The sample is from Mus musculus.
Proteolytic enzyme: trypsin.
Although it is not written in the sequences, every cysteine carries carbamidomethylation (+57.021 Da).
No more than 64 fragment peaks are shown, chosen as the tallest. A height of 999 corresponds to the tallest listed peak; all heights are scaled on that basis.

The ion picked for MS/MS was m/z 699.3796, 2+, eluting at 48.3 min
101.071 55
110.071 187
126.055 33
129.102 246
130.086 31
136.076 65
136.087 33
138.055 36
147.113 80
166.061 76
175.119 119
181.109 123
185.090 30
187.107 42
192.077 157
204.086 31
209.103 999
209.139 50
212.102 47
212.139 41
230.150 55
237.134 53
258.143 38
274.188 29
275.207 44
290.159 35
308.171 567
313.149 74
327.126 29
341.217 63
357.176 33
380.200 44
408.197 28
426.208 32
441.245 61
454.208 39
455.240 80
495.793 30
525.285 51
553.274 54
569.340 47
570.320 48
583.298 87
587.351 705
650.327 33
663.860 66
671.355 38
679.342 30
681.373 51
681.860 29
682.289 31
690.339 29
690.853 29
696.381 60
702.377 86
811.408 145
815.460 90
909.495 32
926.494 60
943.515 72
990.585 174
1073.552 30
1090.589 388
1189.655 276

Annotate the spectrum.
y1 +K = 147.113, y2 +K = 275.207, y5 +PNT = 587.351, y6 +D = 702.377, y7 +I = 815.460, y8 +Q = 943.515, y9 +F = 1090.589, y10 +V = 1189.655, y11^2 +H = 663.860, b2 +AH = 209.103, b3 +V = 308.171, b4 +F = 455.240, b5 +Q = 583.298, b6 +I = 696.381, b7 +D = 811.408, y1-H2O = 129.102, y1-NH3 = 130.086, y5-H2O = 569.340, y5-NH3 = 570.320, y8-NH3 = 926.494, y9-NH3 = 1073.552, b3-H2O = 290.159, b10-H2O^2 = 553.274, a2 = 181.109, HV-CO internal = 209.139, PN internal = 212.102, TK-H2O internal = 212.139, TK internal = 230.150, HV internal = 237.134, PNT internal = 313.149, QID internal = 357.176, PNTK internal = 441.245, imm(Q) = 101.071, imm(H) = 110.071

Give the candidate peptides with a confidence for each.
1. AHVFQIDPNTKK (very high, 99%)

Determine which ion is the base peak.
The identity of the m/z 209.103 peak is b2: the first 2 residues (AH), charge 1+.

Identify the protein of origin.
Homer protein homolog 1 (Homer1, Q9Z2Y3), residues 11 to 22.

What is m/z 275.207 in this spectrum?
m/z: 275.207 | Ion: y2 | Description: the last 2 residues (KK), charge 1+